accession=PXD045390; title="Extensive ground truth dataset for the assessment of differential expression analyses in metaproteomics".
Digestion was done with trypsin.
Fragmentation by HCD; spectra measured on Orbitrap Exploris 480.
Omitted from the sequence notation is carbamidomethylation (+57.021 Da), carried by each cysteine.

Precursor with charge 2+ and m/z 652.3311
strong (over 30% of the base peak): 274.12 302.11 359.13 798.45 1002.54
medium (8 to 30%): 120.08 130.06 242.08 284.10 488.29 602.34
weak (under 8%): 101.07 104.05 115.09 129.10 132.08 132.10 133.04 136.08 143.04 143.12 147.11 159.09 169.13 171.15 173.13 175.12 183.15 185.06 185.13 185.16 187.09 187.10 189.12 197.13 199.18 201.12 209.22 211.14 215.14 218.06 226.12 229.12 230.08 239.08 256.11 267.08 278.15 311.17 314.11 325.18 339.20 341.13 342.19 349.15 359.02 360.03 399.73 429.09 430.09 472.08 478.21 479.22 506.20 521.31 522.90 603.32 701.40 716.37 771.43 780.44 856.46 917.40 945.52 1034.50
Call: DWGFPVNPLMK
Conf.: almost certain
Monoisotopic mass: 1302.6431 Da
Mass error: +3.5 ppm
Intensity explained: 70%
Bonds covered: 8 of 10
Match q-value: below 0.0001
Peak assignments:
147.11	y1
278.15	y2
488.29	y4
602.34	y5
701.40	y6
798.45	y7
399.73	y7++
945.52	y8
1002.54	y9
302.11	b2
359.13	b3
506.20	b4
129.10	y1-H2O
284.10	b2-H2O
341.13	b3-H2O
274.12	a2
478.21	a4
169.13	internal PV-CO
183.15	internal PL-CO
197.13	internal PV
211.14	internal PL
311.17	internal PVN
325.18	internal NPL
342.19	internal PLM
521.31	internal PVNPL
104.05	M immonium
120.08	F immonium
159.09	W immonium